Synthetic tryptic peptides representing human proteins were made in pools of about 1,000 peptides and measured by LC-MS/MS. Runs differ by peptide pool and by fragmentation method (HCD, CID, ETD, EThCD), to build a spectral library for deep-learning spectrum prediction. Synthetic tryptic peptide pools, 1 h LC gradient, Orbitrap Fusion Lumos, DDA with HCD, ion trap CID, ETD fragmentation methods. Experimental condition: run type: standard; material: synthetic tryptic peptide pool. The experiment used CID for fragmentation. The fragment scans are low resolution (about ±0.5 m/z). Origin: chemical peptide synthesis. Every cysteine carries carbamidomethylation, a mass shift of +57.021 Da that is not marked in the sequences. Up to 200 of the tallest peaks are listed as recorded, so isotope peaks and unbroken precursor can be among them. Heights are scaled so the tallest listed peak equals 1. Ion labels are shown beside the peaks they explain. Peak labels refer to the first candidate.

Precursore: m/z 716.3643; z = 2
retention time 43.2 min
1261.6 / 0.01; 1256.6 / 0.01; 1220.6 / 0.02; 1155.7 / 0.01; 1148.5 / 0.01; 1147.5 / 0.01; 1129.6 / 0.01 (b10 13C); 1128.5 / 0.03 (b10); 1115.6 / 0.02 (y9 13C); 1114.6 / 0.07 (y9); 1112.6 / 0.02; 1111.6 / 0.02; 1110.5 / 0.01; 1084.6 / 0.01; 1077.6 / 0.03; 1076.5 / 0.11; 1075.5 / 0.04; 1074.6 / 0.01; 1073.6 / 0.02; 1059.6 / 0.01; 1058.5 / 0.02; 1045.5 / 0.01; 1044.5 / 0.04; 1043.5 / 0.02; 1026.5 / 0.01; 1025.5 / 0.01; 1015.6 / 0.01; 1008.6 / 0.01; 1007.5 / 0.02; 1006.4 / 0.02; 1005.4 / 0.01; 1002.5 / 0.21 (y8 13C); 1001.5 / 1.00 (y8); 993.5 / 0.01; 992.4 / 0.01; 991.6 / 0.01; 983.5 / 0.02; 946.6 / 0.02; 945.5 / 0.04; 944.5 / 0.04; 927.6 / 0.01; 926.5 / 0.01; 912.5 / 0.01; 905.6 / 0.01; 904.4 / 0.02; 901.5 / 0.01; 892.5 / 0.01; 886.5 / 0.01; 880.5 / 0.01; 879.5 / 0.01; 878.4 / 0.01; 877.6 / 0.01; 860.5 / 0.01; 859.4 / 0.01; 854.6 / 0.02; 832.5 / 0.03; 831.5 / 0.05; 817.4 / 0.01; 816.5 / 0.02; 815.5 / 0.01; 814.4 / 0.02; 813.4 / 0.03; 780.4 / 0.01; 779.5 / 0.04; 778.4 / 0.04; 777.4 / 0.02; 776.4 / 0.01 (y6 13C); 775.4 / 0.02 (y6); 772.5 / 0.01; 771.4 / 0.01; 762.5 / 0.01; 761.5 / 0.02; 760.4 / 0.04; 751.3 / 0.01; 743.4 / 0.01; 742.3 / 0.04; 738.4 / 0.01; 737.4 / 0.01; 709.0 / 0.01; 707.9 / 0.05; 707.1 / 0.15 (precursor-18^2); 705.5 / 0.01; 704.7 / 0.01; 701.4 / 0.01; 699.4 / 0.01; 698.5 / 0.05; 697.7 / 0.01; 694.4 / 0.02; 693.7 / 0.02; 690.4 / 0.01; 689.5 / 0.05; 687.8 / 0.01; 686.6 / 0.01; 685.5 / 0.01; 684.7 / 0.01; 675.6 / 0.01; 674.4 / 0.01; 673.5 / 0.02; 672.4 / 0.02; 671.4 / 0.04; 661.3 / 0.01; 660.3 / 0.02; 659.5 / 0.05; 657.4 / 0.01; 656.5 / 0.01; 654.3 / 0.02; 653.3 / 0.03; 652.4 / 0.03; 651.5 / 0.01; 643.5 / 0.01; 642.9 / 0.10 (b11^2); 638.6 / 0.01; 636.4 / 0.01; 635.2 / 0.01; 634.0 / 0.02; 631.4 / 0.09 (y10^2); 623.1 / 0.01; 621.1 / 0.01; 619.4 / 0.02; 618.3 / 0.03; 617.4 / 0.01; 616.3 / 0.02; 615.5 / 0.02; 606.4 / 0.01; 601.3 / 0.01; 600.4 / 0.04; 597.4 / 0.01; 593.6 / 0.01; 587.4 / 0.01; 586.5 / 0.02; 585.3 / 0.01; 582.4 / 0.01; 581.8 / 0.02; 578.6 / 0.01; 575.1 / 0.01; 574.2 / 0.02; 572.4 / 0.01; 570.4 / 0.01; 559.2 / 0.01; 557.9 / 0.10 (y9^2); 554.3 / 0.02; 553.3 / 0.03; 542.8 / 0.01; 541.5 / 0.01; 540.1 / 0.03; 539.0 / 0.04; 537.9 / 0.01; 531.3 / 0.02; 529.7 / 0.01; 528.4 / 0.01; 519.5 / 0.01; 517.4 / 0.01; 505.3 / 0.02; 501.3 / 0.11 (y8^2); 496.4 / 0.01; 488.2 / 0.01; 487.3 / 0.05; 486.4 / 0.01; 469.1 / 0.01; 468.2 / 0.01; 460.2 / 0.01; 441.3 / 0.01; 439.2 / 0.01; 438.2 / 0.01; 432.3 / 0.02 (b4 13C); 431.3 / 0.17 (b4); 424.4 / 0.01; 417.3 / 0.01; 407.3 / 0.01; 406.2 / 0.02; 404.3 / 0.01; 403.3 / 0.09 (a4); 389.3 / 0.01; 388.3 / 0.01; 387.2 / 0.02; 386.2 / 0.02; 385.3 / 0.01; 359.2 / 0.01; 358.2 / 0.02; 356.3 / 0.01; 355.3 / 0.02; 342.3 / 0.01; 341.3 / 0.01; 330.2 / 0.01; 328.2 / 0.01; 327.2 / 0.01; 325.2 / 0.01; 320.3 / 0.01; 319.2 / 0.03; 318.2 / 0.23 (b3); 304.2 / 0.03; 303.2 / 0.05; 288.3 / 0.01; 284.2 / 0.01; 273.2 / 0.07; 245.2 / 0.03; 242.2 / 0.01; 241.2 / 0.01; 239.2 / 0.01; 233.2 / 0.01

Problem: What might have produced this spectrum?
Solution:
1. GLFLPEDENLRE (prob. 0.99)

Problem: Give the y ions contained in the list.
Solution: y6, y8, y9 and y10.

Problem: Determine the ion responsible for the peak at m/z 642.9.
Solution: Assignment for m/z 642.9: b11^2, i.e. the first 11 residues (GLFLPEDENLR), charge 2+.

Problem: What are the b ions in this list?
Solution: b3, b4, b10 and b11.